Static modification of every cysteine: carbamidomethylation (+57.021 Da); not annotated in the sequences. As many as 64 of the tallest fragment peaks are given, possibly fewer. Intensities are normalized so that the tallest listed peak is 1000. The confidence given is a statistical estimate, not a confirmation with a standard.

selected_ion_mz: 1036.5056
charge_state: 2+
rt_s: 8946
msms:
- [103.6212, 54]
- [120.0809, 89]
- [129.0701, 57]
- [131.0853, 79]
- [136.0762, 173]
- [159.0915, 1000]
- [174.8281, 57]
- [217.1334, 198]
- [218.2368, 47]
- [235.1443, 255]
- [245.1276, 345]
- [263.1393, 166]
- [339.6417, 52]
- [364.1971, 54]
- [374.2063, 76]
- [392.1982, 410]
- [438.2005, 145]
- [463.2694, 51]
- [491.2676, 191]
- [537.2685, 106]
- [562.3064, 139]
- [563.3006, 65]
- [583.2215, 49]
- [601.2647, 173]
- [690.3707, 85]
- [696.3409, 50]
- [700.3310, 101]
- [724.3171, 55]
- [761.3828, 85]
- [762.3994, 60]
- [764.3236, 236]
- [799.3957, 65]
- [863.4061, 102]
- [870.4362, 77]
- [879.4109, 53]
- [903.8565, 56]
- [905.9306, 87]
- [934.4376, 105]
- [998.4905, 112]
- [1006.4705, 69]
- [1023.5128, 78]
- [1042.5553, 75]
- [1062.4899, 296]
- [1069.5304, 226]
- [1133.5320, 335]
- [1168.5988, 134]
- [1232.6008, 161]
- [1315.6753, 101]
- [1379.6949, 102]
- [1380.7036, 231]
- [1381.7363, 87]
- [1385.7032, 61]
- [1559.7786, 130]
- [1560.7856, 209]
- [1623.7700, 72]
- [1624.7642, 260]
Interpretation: VYWPFFVAGAAVYYGM[+15.9949]SK
Certainty: very strong
PTMs: oxidation on M16 | Error: +2.6 ppm | Intensity explained: 68% | Bonds covered: 10 of 17 | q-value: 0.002 | Protein match: ATP synthase subunit J, mitochondrial (ATP18, P81450) | Species: Saccharomyces cerevisiae | Order taken from the database: V1-Y2, P4-F6, G9-A10, G15-K18
What each peak is: 120.0809 (imm F) | 136.0762 (imm Y) | 159.0915 (imm W) | 235.1443 (a2) | 245.1276 (b2-H2O) | 263.1393 (b2) | 374.2063 (y4-CH4SO) | 392.1982 (int. PFF) | 438.2005 (y4) | 491.2676 (int. PFFV) | 537.2685 (y5-CH4SO) | 562.3064 (int. PFFVA) | 601.2647 (y5) | 700.3310 (y6-CH4SO) | 764.3236 (y6) | 799.3957 (y7-CH4SO) | 863.4061 (y7) | 870.4362 (y8-CH4SO) | 934.4376 (y8) | 998.4905 (y10-CH4SO) | 1062.4899 (y10) | 1069.5304 (y11-CH4SO) | 1133.5320 (y11) | 1168.5988 (y12-CH4SO) | 1232.6008 (y12) | 1315.6753 (y13-CH4SO) | 1623.7700 (y15)

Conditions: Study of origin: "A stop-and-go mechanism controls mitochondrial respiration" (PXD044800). The specimen is from Saccharomyces cerevisiae. Experimental condition: material: mitochondria. Proteolysis: trypsin. Mass spectrometer used: Orbitrap Exploris 480.